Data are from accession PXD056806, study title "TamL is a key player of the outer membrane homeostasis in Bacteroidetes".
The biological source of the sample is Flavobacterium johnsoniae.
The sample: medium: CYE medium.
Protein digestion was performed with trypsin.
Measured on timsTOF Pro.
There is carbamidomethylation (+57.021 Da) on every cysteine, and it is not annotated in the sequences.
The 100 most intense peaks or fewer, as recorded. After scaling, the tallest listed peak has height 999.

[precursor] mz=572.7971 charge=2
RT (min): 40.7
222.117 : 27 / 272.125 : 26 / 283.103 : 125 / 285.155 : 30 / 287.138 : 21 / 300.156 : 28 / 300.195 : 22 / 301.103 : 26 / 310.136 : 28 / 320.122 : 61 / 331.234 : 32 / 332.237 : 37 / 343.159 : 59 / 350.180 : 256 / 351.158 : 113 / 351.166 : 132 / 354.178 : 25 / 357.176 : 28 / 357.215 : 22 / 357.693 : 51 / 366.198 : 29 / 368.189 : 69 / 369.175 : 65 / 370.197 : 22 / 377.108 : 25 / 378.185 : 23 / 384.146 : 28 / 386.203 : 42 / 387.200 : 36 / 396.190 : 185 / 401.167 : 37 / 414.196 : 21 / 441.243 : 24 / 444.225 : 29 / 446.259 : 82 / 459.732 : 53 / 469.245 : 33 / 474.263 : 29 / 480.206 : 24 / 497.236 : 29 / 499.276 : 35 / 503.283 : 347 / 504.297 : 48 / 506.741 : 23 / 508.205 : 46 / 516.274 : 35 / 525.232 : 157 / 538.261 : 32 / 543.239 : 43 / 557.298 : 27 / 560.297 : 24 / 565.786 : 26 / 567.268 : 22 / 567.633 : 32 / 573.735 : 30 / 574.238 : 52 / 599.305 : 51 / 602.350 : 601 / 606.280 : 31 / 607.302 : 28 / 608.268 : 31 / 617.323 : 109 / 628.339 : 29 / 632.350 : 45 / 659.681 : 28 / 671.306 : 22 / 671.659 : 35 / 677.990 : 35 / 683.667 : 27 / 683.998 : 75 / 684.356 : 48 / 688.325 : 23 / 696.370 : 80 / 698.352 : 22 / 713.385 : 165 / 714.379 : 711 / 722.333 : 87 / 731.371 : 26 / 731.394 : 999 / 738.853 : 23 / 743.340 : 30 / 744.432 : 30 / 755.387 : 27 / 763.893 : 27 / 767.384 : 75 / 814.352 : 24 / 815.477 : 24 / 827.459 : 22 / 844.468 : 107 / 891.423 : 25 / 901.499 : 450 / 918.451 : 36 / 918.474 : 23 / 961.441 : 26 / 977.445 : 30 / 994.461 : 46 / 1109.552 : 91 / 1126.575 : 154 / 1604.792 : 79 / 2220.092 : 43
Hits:
1. ENGIEVGDIAK [0.99]
Matched intensity: 48%; Backbone bonds with an ion: 7 of 10; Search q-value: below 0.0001; Protein match: Glycine dehydrogenase (decarboxylating) (gcvP, A5FMT0); Residues the ladder does not order: E1-N2, I9-K11
Labelled peaks: 331.234 y3; 446.259 y4; 503.283 y5; 602.350 y6; 731.394 y7; 366.198 y7 2+; 844.468 y8; 901.499 y9; 414.196 b4; 543.239 b5; 814.352 b8; 713.385 y7-H2O; 357.693 y7-NH3 2+; 827.459 y8-NH3; 499.276 y10-H2O 2+; 283.103 b3-H2O; 396.190 b4-H2O; 525.232 b5-H2O; 386.203 a4; 272.125 int(VGD); 285.155 int(NGI); 300.156 int(GIE); 357.176 int(GDIA); 401.167 int(EVGD)
Likely co-fragmented peptide: GDFLPGTPNTK [z=2] - 320.122 b3; 617.323 y6; 688.325 b7; 714.379 y7